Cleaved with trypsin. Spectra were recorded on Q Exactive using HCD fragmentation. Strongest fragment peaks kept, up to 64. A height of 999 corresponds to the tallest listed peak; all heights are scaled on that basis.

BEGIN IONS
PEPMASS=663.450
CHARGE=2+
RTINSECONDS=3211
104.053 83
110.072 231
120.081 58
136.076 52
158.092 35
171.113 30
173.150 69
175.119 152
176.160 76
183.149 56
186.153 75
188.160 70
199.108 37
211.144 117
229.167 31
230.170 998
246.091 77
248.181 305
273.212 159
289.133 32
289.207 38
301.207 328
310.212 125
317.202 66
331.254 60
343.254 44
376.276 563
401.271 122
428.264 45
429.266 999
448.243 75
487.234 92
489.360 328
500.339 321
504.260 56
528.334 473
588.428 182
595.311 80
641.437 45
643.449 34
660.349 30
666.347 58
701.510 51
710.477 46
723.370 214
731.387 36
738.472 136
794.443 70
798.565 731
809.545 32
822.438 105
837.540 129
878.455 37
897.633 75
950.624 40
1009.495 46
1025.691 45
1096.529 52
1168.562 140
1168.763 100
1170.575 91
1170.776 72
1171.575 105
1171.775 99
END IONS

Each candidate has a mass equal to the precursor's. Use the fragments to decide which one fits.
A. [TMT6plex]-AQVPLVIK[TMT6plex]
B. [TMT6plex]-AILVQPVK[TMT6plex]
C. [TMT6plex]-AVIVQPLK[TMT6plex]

(A)

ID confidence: confident, 99%
Ions assigned: {"int. PL-CO": 183.149, "int. PL": 211.144, "cleaved tag": 230.170, "a1": 273.212, "b1": 301.207, "int. VPL": 310.212, "y1": 376.276, "a2": 401.271, "b2": 429.266, "y2": 489.360, "a3": 500.339, "b3": 528.334, "y3": 588.428, "y4": 701.510, "a5": 710.477, "b5": 738.472, "y5": 798.565, "a6": 809.545, "b6": 837.540, "y6": 897.633, "b7": 950.624, "y7": 1025.691}